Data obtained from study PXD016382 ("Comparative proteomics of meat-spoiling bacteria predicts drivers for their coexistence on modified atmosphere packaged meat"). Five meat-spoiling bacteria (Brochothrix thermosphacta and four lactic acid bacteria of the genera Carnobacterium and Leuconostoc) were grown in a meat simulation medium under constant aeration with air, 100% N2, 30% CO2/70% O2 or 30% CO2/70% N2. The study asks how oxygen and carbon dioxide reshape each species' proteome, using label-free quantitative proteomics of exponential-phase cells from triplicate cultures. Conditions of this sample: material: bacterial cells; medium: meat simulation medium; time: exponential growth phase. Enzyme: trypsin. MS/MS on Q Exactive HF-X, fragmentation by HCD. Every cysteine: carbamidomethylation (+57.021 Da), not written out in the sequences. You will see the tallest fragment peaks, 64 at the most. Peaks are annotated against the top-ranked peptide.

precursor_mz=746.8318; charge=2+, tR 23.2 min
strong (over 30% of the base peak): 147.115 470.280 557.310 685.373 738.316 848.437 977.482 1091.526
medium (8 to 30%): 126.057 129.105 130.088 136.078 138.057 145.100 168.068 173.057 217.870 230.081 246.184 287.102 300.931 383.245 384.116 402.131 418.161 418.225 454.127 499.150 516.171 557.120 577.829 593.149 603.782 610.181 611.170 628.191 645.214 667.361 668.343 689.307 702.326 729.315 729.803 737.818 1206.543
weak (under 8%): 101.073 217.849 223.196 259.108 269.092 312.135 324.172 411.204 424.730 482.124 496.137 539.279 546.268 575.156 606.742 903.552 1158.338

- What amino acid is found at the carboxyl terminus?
  Lysine, written K.

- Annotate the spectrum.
  - y1, 147.12
- y2, 246.18
- y3, 383.25
- y4, 470.28
- y5, 557.31
- y6, 685.37
- y7, 848.44
- y8, 977.48
- y9, 1091.53
- y9++, 546.27
- y10, 1206.54
- y10++, 603.78
- y12++, 689.31
- b2, 173.06
- b3, 287.10
- b4, 402.13
- b5, 516.17
- b6, 645.21
- y1-H2O, 129.11
- y1-NH3, 130.09
- y6-H2O, 667.36
- y6-NH3, 668.34
- b3-H2O, 269.09
- b4-H2O, 384.12
- b5-NH3, 499.15
- b6-NH3, 628.19
- a3, 259.11
- precursor-H2O++, 737.82
- precursor-NH3++, 738.32
- internal ND, 230.08
- internal SSH, 312.14
- internal SHV, 324.17
- internal SSHV, 411.20
- imm(Q), 101.07
- imm(Y), 136.08

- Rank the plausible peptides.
  DGNDNEYQSSHVK, 99%

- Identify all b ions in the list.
  b2, b3, b4, b5 and b6.

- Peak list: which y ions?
  y1, y2, y3, y4, y5, y6, y7, y8, y9, y10 and y12.

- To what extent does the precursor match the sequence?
  With a calculated m/z of 746.8186, the error comes to +17.7 ppm.